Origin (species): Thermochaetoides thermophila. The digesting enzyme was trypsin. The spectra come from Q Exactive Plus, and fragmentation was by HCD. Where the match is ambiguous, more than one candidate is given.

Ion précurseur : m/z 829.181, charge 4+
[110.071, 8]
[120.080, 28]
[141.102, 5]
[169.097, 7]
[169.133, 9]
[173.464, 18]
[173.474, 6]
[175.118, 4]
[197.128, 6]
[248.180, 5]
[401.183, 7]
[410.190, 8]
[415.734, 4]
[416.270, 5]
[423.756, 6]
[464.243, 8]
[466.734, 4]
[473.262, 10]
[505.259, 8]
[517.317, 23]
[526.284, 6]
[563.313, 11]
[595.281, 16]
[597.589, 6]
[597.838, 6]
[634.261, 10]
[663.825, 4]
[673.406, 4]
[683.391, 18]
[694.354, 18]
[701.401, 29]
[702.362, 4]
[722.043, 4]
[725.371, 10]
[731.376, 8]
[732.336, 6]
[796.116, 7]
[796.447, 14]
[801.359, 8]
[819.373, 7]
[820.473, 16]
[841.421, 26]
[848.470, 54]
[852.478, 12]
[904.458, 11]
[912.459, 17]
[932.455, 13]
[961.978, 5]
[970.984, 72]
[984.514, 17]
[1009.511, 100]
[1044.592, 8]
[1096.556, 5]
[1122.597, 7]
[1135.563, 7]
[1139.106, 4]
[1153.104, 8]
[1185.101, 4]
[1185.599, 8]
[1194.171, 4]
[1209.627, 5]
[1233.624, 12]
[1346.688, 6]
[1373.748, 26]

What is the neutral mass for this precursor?
3312.695 Da, calculated as (m/z − 1.00728) × 4.

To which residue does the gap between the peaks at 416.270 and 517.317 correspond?
The observed gap, 101.047, agrees with the residue mass of threonine (T), 101.048.

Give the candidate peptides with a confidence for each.
[+229.1629]-SVTPSFPVLTDPRPEDHSLPAFMVSTTR
Probability correct: 0.99
Alternative assignments: none

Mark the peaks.
1009.511 y9
970.984 y17 2+
848.470 b6
701.401 b5
120.080 Imm-F
1373.748 b11
841.421 y7
517.317 b3
694.354 y6
683.391 b5-H2O
984.514 b16 2+
912.459 y8
595.281 internal PRPED
820.473 a6
1233.624 y22 2+
563.313 y5
169.133 internal PV-CO
1044.592 b8
505.259 y9 2+
110.071 Imm-H
1153.104 b19 2+
1185.599 y21 2+ isotope
464.243 y4
169.097 internal PA
1122.597 y10
1135.563 y20 2+
197.128 internal PV
732.336 internal PRPEDH
526.284 internal PVLTD
1346.688 y12
961.978 y17-H2O 2+
416.270 b2
1096.556 b18 2+
1209.627 y11
141.102 internal PA-CO
702.362 b17 3+
175.118 y1
673.406 a5
1185.101 y21 2+

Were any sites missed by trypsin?
No missed cleavages.